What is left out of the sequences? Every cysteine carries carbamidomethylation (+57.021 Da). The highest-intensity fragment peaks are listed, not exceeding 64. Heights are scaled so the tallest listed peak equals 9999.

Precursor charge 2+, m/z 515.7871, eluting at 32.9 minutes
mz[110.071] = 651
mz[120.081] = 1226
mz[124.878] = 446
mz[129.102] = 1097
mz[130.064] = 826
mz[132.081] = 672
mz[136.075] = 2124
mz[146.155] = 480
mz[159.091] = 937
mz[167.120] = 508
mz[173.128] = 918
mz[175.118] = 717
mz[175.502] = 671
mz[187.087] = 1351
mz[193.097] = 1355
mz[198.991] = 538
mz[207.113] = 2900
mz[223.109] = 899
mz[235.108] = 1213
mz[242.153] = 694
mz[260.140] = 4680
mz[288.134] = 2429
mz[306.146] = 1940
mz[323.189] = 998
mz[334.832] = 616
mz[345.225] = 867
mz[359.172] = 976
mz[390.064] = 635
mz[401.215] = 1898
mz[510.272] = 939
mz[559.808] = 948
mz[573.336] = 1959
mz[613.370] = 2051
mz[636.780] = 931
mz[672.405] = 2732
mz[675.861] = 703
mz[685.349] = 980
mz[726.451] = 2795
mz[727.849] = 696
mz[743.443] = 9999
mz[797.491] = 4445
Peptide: TWAVIDAVR
Certainty: very strong, 99%
Runners-up: none close
Modified residues: none | Molecular formula: C47H75N13O13 | Matched intensity: 39% | Bonds covered: 5 of 8 | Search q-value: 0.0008 | Source protein: L-glyceraldehyde 3-phosphate reductase (gpr4, A0A0D8FRD9) | Location: 252-260 | Precursor neutral mass: 1029.560 Da | Residues the ladder does not order: T1-W2, I5-D6, A7-V8
Assigned peaks: 175.12 y1, 345.23 y3, 573.34 y5, 672.41 y6, 743.44 y7, 288.13 b2, 359.17 b3, 260.14 a2, 159.09 immonium W

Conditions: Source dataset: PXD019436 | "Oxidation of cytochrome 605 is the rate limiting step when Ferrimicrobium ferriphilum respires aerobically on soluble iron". Material from Ferrimicrobium acidiphilum DSM 19497 was analysed. The sample: strain: DSM 19497; material: cells. Cleavage enzyme: trypsin. MS/MS on Orbitrap Fusion, fragmentation by HCD.